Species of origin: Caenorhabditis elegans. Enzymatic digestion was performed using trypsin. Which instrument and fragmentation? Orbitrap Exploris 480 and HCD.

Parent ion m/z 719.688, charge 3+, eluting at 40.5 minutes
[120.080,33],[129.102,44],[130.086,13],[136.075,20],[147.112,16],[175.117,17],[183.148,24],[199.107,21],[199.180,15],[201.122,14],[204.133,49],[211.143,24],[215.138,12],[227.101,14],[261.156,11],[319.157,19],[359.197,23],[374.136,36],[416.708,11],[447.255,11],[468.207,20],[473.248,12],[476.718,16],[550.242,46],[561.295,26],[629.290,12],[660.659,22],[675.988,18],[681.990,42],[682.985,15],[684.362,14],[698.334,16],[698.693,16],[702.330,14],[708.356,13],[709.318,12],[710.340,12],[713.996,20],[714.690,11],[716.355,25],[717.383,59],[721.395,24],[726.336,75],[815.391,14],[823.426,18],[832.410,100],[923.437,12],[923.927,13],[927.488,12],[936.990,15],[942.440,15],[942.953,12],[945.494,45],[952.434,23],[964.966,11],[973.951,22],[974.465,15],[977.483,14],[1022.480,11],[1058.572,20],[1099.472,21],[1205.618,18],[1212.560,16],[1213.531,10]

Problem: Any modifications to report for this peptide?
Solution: Yes, modified as follows: oxidation on M10.

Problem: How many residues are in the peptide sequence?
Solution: Peptide length = 20 residues.

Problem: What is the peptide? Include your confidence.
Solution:
  LPTGNENPEM(+15.99)LLDGVNKDGK, 0.99

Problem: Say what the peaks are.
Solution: 832.410 y8, 726.336 b7, 717.383 y7, 204.133 y2, 945.494 y9, 129.102 y1-18, 681.990 y19^3, 374.136 int PEM(+15.99), 561.295 y5, 716.355 y13^2, 211.143 b2, 183.148 a2, 359.197 y7^2, 952.434 b9, 973.951 y18^2, 1099.472 b10, 199.107 int PT, 713.996 p-17^3, 1058.572 y10, 319.157 y3, 1205.618 y11, 147.112 y1, 1212.560 b11, 227.101 int PE, 684.362 y13-64^2, 815.391 y8-17, 130.086 y1-17, 709.318 b7-17, 923.437 y17^2, 473.248 y9^2, 927.488 y9-18, 447.255 y4, 1022.480 y19^2, 964.966 y18-18^2, 416.708 y8^2